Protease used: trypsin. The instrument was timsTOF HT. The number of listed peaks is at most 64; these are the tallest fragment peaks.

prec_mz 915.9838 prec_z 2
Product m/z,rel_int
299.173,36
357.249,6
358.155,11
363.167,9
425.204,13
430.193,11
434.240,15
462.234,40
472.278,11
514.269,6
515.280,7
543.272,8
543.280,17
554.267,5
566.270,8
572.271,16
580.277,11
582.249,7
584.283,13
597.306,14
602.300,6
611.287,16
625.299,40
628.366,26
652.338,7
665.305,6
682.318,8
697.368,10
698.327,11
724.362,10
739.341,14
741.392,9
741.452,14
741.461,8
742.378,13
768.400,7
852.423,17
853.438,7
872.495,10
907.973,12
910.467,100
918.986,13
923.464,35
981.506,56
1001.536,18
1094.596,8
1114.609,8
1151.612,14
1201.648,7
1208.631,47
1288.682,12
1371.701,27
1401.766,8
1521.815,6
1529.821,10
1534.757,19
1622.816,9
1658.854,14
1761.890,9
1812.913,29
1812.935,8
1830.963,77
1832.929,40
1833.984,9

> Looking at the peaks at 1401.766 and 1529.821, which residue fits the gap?
The spacing of 128.055 matches glutamine (Q), whose residue mass is 128.059.

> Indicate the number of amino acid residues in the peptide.
Residues: 17.

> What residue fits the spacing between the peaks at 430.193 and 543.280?
The separation is 113.087, consistent with leucine or isoleucine (L/I) at residue mass 113.084.

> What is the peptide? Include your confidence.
{"ATEQLSSLEMIGVDPLK": "99%"}

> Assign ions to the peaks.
{"prec": 1830.963, "y6": 628.366, "y9": 1001.536, "b5": 543.280, "y15": 1658.854, "y7": 741.452, "y12": 1288.682, "y4": 472.278, "b4": 430.193, "y14": 1529.821, "y8": 872.495, "y10": 1114.609, "y13": 1401.766, "y11": 1201.648, "a5": 515.280, "y3": 357.249}
Probably mixed in: AQVYYGGLAPAGLFDYK (2+, m/z 916.96): b3 299.173, y3 425.204, b4 462.234, y4 572.271, b5 625.299, b6 682.318, b7 739.341, y6 742.378, b8 852.423, y8 910.467, b9 923.464, y9 981.506, y11 1151.612, y12 1208.631, y13 1371.701, y14 1534.757, y16 1761.890